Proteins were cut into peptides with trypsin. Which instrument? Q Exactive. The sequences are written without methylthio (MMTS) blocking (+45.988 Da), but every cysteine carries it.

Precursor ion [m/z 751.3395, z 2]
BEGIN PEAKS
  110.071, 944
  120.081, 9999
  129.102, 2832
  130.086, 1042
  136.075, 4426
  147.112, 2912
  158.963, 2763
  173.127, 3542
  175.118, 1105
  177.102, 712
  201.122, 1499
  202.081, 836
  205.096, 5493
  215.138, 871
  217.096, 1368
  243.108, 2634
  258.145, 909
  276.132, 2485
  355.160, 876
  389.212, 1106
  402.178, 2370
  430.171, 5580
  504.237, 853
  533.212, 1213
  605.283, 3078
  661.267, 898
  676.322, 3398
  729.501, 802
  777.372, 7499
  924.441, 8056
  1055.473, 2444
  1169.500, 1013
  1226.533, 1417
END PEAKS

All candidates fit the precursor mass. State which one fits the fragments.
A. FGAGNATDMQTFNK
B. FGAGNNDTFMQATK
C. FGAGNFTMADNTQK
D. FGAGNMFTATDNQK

(D)

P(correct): 99%
Fragment matches:
  120.08 F immonium
  129.10 y1-18
  130.09 y1-17
  147.11 y1
  177.10 a2
  205.10 b2
  243.11 int(NQ)
  258.15 y2-17
  276.13 b3
  389.21 y3
  430.17 b5-17
  504.24 y4
  605.28 y5
  676.32 y6
  777.37 y7
  924.44 y8
  1055.47 y9
  1169.50 y10
  1226.53 y11